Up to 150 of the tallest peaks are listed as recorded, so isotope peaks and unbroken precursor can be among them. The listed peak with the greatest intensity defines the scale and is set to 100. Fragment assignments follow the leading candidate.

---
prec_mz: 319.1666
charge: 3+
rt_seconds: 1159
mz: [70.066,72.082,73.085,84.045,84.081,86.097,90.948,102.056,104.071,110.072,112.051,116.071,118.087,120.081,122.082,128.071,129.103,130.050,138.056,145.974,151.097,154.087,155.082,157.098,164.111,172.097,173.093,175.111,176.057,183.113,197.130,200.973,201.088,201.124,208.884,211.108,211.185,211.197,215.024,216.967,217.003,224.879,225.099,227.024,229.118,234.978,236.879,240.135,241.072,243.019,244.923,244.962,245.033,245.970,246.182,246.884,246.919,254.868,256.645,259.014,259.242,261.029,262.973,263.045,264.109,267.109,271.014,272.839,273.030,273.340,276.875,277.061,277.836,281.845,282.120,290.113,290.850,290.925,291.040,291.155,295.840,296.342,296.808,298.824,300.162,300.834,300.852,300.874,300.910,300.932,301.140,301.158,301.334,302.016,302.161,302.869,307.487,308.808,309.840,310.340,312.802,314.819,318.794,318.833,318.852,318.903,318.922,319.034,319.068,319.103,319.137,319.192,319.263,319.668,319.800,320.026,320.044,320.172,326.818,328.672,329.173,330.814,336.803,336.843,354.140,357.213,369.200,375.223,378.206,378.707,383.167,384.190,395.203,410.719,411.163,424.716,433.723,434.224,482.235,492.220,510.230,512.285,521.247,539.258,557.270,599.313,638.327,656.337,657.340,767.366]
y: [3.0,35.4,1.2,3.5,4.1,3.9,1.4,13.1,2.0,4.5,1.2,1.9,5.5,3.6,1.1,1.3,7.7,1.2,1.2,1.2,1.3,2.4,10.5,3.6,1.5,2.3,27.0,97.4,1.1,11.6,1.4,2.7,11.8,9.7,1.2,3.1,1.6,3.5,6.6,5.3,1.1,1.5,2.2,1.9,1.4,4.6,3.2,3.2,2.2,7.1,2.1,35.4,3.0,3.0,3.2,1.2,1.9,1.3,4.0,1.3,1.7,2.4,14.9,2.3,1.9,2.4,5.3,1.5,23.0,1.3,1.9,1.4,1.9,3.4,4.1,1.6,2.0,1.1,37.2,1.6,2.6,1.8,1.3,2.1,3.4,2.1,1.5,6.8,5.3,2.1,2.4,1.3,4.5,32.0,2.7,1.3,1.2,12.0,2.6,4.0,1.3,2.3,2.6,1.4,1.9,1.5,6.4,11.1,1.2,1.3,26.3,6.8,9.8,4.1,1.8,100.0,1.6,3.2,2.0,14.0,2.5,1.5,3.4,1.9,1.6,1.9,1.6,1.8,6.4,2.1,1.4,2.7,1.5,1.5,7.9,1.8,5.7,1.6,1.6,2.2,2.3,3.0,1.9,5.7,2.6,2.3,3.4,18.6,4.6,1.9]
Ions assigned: 118.09 (y1 +V) | 246.18 (y2 +K) | 375.22 (y3 +E) | 512.29 (y4 +H) | 256.65 (y4^2) | 599.31 (y5 +S) | 300.16 (y5^2) | 656.34 (y6 +G) | 328.67 (y6^2) | 378.21 (y7^2 +V) | 201.09 (b2 +AE) | 357.21 (y3-H2O) | 291.16 (y5-H2O^2) | 638.33 (y6-H2O) | 369.20 (y7-H2O^2) | 433.72 (y8-H2O^2) | 173.09 (a2) | 264.11 (int. GSH-H2O) | 282.12 (int. GSH) | 354.14 (int. SHE) | 395.20 (int. HEK) | 411.16 (int. GSHE) | 482.24 (int. SHEK) | 72.08 (immonium V) | 84.05 (immonium E-H2O) | 84.08 (immonium K-NH3) | 102.06 (immonium E) | 110.07 (immonium H) | 73.09 (immonium V 13C) | 329.17 (y6^2 13C) | 378.71 (y7^2 13C) | 434.22 (y8-H2O^2 13C) | 657.34 (y6 13C)
Call: AEVGSHEKV
Conf.: very high, 99%
Molecular formula: C40H66N12O15; Theoretical neutral mass: 954.4771 Da; Matched intensity: 23%; Bond coverage: 7 of 8; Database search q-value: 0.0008; Taxon: Homo sapiens

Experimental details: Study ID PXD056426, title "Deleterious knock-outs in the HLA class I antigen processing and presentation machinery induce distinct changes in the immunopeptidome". The sample comes from Homo sapiens. Sample preparation did not include digestion with a protease. Instrument: Q Exactive HF, HCD.